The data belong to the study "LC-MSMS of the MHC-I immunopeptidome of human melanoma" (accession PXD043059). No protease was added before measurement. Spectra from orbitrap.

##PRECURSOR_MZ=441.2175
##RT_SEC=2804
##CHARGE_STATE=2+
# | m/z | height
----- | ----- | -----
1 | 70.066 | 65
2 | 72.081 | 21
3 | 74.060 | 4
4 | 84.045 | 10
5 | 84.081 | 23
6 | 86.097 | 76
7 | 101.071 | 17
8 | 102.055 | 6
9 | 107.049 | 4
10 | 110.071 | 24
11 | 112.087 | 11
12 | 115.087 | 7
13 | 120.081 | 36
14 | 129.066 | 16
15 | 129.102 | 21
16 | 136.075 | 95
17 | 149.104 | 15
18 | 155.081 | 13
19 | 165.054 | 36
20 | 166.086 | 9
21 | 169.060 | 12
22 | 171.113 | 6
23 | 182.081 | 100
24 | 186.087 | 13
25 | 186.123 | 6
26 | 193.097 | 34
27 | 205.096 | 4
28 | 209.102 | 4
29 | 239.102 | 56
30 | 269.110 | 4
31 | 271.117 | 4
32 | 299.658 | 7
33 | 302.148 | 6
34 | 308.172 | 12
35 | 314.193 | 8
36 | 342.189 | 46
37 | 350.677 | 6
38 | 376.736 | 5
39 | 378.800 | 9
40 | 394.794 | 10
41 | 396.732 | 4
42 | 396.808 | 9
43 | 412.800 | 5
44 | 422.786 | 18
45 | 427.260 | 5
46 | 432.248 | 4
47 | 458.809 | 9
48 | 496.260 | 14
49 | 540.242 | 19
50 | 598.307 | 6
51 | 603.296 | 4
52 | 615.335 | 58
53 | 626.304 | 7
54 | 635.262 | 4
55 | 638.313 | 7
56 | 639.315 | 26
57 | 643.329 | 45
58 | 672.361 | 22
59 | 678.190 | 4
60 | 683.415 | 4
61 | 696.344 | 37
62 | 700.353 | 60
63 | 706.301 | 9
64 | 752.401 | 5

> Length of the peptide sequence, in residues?
Residue count: 8.

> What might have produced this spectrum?
GQRPGFGY (0.99)

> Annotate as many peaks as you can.
182.081 y1, 239.102 y2, 540.242 y5, 696.344 y6, 186.087 b2, 342.189 b3, 496.260 b5, 643.329 b6, 700.353 b7, 350.677 b7(2+), 169.060 b2-NH3, 626.304 b6-NH3, 314.193 a3, 615.335 a6, 672.361 a7, 155.081 PG internal, 205.096 GF internal, 302.148 PGF internal, 70.066 immonium P, 84.045 immonium Q-NH3, 101.071 immonium Q, 112.087 immonium R-NH3, 120.081 immonium F, 136.075 immonium Y

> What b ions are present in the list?
b2, b3, b5, b6 and b7.

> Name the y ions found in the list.
y1, y2, y5 and y6.

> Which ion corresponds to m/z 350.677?
The peak at m/z 350.677 comes from b7(2+), that is, the first 7 residues (GQRPGFG), charge 2+.